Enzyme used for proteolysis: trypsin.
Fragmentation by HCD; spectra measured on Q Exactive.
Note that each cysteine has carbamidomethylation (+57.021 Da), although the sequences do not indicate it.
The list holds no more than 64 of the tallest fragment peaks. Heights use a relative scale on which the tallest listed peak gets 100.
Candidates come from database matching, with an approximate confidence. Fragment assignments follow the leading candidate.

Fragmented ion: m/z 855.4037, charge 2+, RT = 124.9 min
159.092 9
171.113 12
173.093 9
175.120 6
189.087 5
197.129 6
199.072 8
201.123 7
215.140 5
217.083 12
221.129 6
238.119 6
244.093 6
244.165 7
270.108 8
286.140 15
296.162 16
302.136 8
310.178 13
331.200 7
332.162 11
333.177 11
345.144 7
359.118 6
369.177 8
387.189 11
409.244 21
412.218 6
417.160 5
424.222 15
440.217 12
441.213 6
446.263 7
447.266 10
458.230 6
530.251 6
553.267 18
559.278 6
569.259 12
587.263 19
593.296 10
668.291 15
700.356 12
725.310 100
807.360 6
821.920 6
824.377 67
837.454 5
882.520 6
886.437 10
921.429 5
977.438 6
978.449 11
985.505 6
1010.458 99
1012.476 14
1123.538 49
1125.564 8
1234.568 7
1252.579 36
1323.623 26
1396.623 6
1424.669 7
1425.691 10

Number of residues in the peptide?
Residue count: 15.

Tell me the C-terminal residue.
Lysine (K)

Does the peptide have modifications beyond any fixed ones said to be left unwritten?
Nope.

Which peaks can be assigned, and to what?
y2: 310.178
y3: 424.222
y4: 553.267
y5: 668.291
y6: 725.310
y7: 824.377
y8: 1010.458
y9: 1123.538
y10: 1252.579
y11: 1323.623
y12: 1424.669
b2: 171.113
b3: 286.140
b4: 387.189
b5: 458.230
b6: 587.263
b7: 700.356
b8: 886.437
b9: 985.505
y7-NH3: 807.360
y10-H2O: 1234.568
b4-H2O: 369.177
b5-H2O: 440.217
b6-H2O: 569.259
a6: 559.278
TA internal: 173.093
DT-CO internal: 189.087
DT-H2O internal: 199.072
DT internal: 217.083
EN internal: 244.093
TAE internal: 302.136
DEN internal: 359.118
DTAE internal: 417.160
Imm-W: 159.092

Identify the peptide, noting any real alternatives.
GLDTAELWVGDENYK
Reliability: near certain